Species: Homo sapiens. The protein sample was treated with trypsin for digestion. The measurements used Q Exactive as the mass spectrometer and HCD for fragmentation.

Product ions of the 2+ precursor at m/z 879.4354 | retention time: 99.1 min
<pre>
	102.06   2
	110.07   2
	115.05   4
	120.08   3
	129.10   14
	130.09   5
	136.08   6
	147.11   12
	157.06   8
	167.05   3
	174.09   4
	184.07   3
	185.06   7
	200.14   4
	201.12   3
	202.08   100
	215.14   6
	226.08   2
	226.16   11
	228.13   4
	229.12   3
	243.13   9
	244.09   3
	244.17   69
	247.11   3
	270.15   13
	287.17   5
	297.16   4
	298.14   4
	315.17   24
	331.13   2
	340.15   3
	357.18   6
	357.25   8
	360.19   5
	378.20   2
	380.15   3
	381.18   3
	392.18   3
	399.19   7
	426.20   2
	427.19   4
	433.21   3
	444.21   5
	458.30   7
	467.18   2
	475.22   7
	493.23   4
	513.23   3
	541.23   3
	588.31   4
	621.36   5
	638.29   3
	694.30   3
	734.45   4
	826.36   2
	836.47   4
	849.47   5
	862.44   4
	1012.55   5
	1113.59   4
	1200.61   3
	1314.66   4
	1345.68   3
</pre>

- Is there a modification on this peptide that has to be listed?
  The answer is no.

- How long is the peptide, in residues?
  The peptide has 15 residues.

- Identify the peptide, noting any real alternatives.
  SNLENSTYDLYTIPK
P(correct): 99%

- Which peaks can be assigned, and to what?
  102.06 -> E immonium, 129.10 -> y1-H2O, 130.09 -> y1-NH3, 136.08 -> Y immonium, 147.11 -> y1, 174.09 -> a2, 184.07 -> b2-H2O, 185.06 -> b2-NH3, 200.14 -> int NL-CO, 201.12 -> int DL-CO, 202.08 -> b2, 215.14 -> int TI, 226.08 -> int EN-H2O, 226.16 -> y2-H2O, 228.13 -> int NL, 229.12 -> int DL, 243.13 -> int LE, 244.09 -> int EN, 244.17 -> y2, 287.17 -> a3, 297.16 -> b3-H2O, 298.14 -> b3-NH3, 315.17 -> b3, 331.13 -> int ENS, 357.18 -> int NLE, 357.25 -> y3, 360.19 -> int LYT-H2O, 378.20 -> int LYT, 380.15 -> int TYD, 392.18 -> int YDL, 426.20 -> b4-H2O, 427.19 -> b4-NH3, 444.21 -> b4, 458.30 -> y4, 467.18 -> int STYD, 541.23 -> b5-NH3, 621.36 -> y5, 734.45 -> y6, 849.47 -> y7, 1012.55 -> y8, 1113.59 -> y9, 1200.61 -> y10, 1314.66 -> y11

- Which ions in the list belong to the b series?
  b2, b3 and b4.

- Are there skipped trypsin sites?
  Zero.

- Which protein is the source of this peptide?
  Coatomer subunit alpha (COPA, P53621), residues 384 to 398.

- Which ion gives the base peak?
  You are looking at b2 at m/z 202.08, which corresponds to the first 2 residues (SN), charge 1+.